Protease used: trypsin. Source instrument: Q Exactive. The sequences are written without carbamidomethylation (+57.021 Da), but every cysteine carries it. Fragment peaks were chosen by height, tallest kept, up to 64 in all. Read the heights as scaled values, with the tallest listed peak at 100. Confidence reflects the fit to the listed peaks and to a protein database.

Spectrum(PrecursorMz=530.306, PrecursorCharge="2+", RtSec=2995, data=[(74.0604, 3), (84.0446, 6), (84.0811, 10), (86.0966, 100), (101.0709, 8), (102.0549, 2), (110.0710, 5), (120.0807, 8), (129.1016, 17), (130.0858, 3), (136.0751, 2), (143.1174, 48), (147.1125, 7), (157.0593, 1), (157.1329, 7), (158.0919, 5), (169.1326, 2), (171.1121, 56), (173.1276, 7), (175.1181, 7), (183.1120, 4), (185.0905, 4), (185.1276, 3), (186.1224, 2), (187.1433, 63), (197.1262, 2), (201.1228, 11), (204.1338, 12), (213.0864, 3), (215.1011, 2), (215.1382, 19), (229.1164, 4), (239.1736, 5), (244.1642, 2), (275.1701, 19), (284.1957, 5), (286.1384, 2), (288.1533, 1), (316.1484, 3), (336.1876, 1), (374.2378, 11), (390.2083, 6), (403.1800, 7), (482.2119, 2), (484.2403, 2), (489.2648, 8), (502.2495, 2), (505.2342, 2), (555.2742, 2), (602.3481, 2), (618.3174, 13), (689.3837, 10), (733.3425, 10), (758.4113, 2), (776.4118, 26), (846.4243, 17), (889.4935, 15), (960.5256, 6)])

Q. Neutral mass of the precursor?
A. Computed: 1058.597 Da. Method: (m/z − 1.00728) × 2.

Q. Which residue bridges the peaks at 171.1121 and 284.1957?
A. For a gap of 113.0836, the match is leucine or isoleucine (L/I), with residue mass 113.0841.

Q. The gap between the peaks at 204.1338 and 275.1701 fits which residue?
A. The gap equals 71.0363 and corresponds to alanine (A), which has a residue mass of 71.0371.

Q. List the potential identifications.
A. VALSSLDVAGK
Est. probability: 0.99

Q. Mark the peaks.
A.
86.0966 → imm. L/I
171.1121 → b2
143.1174 → a2
776.4118 → y8
275.1701 → y3
129.1016 → y1-H2O
889.4935 → y9
204.1338 → y2
201.1228 → internal LS
374.2378 → y4
689.3837 → y7
84.0811 → imm. K-NH3
489.2648 → y5
157.1329 → internal AL-CO
173.1276 → internal LS-CO
403.1800 → internal SSLD
147.1125 → y1
960.5256 → y10
284.1957 → b3
183.1120 → internal LS-H2O
229.1164 → internal LD
316.1484 → internal SLD
130.0858 → y1-NH3
185.1276 → internal AL
215.1011 → internal DV
286.1384 → internal DVA
602.3481 → y6
186.1224 → y2-H2O
288.1533 → internal LSS
336.1876 → y7-H2O 2+
Apparently also in the isolation window: TLLDIDNTR (2+, m/z 530.78): y1 175.1181, b2 215.1382, y3 390.2083, y4 505.2342, y5 618.3174, y6 733.3425, y7 846.4243